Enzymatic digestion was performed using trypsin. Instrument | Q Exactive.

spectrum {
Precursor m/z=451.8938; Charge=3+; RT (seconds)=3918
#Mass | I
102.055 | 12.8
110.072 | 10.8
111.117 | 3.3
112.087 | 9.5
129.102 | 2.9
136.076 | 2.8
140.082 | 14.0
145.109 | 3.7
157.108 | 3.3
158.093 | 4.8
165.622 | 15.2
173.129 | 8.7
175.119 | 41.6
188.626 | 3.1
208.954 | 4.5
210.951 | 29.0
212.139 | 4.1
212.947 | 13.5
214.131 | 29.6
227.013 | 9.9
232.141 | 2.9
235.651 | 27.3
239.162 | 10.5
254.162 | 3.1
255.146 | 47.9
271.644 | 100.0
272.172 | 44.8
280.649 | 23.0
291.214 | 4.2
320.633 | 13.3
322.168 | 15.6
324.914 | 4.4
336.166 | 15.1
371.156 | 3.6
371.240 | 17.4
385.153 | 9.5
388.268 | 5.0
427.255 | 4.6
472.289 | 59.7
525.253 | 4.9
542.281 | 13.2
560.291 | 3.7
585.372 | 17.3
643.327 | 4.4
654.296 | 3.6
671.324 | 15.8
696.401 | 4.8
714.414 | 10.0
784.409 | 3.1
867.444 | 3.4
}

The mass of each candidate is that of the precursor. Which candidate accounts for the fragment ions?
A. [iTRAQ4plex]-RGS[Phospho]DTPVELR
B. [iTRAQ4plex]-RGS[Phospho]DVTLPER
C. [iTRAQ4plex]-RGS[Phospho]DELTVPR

(C)

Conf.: 0.99
What each peak is: 102.06: Imm-E, 112.09: Imm-R-NH3, 145.11: cleaved tag, 157.11: y1-H2O, 158.09: y1-NH3, 175.12: y1, 214.13: b3-H3PO4 2+, 254.16: y2-H2O, 255.15: y2-NH3, 271.64: b4-H3PO4 2+, 272.17: y2, 320.63: b4 2+, 336.17: b5-H3PO4 2+, 371.24: y3, 385.15: b5 2+, 427.26: b3-H3PO4, 472.29: y4, 542.28: b4-H3PO4, 585.37: y5, 671.32: b5-H3PO4, 696.40: y6-H2O, 714.41: y6, 784.41: b6-H3PO4